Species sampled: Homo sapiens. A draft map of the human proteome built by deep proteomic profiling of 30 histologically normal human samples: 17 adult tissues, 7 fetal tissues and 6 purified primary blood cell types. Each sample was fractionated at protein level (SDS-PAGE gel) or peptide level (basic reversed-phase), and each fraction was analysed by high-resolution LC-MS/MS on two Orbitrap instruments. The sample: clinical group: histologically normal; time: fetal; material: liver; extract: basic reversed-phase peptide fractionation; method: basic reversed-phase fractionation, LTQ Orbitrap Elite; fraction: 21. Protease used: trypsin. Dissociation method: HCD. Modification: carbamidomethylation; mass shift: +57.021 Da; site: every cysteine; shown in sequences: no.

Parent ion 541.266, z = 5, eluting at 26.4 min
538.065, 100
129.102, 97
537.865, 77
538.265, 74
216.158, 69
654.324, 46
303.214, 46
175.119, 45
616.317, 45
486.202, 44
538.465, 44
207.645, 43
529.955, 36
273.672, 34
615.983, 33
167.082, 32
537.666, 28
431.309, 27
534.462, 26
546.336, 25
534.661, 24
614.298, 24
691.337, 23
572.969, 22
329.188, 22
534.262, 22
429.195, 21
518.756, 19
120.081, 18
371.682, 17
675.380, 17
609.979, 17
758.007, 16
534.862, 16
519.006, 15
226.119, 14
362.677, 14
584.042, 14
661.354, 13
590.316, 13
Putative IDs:
* (pyro)-QMKDKQDEEQRLKEEEEDKKR | 99%
Modifications: cyclisation to pyroglutamate on the N-terminus
Theoretical neutral mass: 2701.2977 Da
Bonds covered: 11 of 20
Species: Homo sapiens
Observed mass: 2701.294 Da
Fragment assignments: 538.07 -> precursor-NH3(5+) M+1; 537.87 -> precursor-NH3(5+); 538.27 -> precursor-NH3(5+) M+2; 216.16 -> y3(2+); 654.32 -> y15(3+); 303.21 -> y2; 175.12 -> y1; 616.32 -> y14(3+) M+1; 486.20 -> b4; 538.47 -> precursor-NH3(5+) M+3; 207.65 -> y3-NH3(2+); 529.96 -> y12(3+); 273.67 -> y4(2+); 615.98 -> y14(3+); 537.67 -> precursor-H2O(5+); 431.31 -> y3; 546.34 -> y4; 614.30 -> b5; 572.97 -> y13(3+); 329.19 -> y5-H2O(2+); 429.20 -> b7(2+); 371.68 -> b6(2+); 675.38 -> y5; 758.01 -> b18(3+); 362.68 -> b6-H2O(2+)